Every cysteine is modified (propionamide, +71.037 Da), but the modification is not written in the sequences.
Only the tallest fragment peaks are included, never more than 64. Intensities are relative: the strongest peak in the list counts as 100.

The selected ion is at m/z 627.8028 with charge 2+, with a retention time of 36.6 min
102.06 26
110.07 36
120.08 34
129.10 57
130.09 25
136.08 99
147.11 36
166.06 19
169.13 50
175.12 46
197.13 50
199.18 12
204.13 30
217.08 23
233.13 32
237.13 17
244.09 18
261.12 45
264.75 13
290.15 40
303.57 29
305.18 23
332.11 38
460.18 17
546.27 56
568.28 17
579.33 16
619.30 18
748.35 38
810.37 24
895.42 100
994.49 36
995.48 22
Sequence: YPVFEGQETGK - secure
PTMs: none | Chemical formula: C57H83N13O19 | Monoisotopic mass: 1253.5928 Da | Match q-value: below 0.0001 | Neutral mass: 1253.591 Da
Interpreted peaks:
102.06 26 immonium E
110.07 36 ?
120.08 34 immonium F
129.10 57 y1-H2O
130.09 25 y1-NH3
136.08 99 immonium Y
147.11 36 y1
166.06 19 ?
169.13 50 int. PV-CO
175.12 46 ?
197.13 50 int. PV
199.18 12 ?
204.13 30 y2
217.08 23 ?
233.13 32 a2
237.13 17 ?
244.09 18 ?
261.12 45 b2
264.75 13 ?
290.15 40 ?
303.57 29 ?
305.18 23 y3
332.11 38 ?
460.18 17 ?
546.27 56 y10++
568.28 17 ?
579.33 16 ?
619.30 18 y6
748.35 38 y7
810.37 24 ?
895.42 100 y8
994.49 36 y9
995.48 22 ?

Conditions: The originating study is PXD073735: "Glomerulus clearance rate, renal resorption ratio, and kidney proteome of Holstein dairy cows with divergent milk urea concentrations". organism=Bos taurus. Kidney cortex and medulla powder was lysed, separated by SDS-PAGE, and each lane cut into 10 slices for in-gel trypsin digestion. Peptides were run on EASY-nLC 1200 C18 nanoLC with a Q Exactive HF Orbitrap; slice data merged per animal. Sample details: strain: German Holstein; material: kidney cortex and medulla; medium: total mixed ration, 15% crude protein. Proteolytic enzyme: trypsin. MS instrument: Q Exactive HF.